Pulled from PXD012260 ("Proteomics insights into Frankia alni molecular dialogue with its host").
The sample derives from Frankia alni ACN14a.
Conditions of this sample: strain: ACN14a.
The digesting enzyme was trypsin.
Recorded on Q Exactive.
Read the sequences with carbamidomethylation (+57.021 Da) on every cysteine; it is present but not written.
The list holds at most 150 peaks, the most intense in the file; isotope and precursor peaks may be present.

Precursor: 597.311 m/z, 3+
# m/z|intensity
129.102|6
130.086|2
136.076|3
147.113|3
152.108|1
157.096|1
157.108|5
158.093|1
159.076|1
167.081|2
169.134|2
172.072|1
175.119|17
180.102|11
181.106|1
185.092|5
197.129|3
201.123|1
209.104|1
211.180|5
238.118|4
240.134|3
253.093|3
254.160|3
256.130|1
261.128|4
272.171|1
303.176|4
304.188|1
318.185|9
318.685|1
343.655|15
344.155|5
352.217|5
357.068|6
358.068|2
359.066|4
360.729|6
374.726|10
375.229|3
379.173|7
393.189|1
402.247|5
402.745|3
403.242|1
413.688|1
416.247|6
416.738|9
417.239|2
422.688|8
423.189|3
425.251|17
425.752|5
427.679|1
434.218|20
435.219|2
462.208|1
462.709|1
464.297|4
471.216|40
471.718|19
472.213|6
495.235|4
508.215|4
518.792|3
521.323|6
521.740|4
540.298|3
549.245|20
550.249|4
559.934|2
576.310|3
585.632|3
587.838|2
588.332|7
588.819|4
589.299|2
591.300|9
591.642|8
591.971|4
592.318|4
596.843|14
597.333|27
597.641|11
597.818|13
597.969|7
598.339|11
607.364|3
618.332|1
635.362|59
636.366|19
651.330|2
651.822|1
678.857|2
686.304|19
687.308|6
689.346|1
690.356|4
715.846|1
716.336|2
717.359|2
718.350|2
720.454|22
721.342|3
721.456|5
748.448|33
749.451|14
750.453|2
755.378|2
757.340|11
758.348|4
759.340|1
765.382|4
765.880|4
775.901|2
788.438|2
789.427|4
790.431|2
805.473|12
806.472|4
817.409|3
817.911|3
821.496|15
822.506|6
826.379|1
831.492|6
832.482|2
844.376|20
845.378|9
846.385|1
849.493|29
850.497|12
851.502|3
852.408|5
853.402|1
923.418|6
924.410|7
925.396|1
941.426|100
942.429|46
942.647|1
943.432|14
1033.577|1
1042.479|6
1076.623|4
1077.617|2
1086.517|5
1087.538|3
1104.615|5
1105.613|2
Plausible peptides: {"RPPLGNLTPSAHDMQR": "very strong, 99%"}
Formula: C75H124N26O23S | Calculated monoisotopic mass: 1788.9053 Da | Matched intensity: 72% | Backbone bonds with an ion: 14 of 15 | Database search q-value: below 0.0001 | Order not shown by the fragments: P3-L4
Explained peaks:
175.12 → y1
303.18 → y2
434.22 → y3
549.25 → y4
686.30 → y5
343.66 → y5(2+)
757.34 → y6
379.17 → y6(2+)
844.38 → y7
422.69 → y7(2+)
941.43 → y8
471.22 → y8(2+)
1042.48 → y9
521.74 → y9(2+)
817.41 → y15(2+)
254.16 → b2
464.30 → b4
521.32 → b5
635.36 → b6
318.19 → b6(2+)
748.45 → b7
374.73 → b7(2+)
849.49 → b8
425.25 → b8(2+)
1033.58 → b10
1104.62 → b11
678.86 → b13(2+)
157.11 → y1-H2O
158.09 → y1-NH3
413.69 → y7-H2O(2+)
923.42 → y8-H2O
462.21 → y8-H2O(2+)
618.33 → b6-NH3
416.25 → b8-H2O(2+)
416.74 → b8-NH3(2+)
607.36 → a6
720.45 → a7
821.50 → a8
1076.62 → a11
591.30 → p-H2O(3+)
157.10 → internal PS-CO
159.08 → internal SA
167.08 → internal PS-H2O
172.07 → internal GN
185.09 → internal PS
209.10 → internal AH
238.12 → internal PSA-H2O
253.09 → internal HD
256.13 → internal PSA
393.19 → internal PSAH
508.22 → internal PSAHD
318.69 → b6(2+) isotope
344.16 → y5(2+) isotope
375.23 → b7(2+) isotope
417.24 → b8-NH3(2+) isotope
423.19 → y7(2+) isotope
425.75 → b8(2+) isotope
435.22 → y3 isotope
462.71 → y8-H2O(2+) isotope
471.72 → y8(2+) isotope
550.25 → y4 isotope
636.37 → b6 isotope
687.31 → y5 isotope
721.46 → a7 isotope
749.45 → b7 isotope
750.45 → b7 2nd isotope
758.35 → y6 isotope
817.91 → y15(2+) isotope
822.51 → a8 isotope
845.38 → y7 isotope
846.39 → y7 2nd isotope
850.50 → b8 isotope
851.50 → b8 2nd isotope
942.43 → y8 isotope
943.43 → y8 2nd isotope
1077.62 → a11 isotope
1105.61 → b11 isotope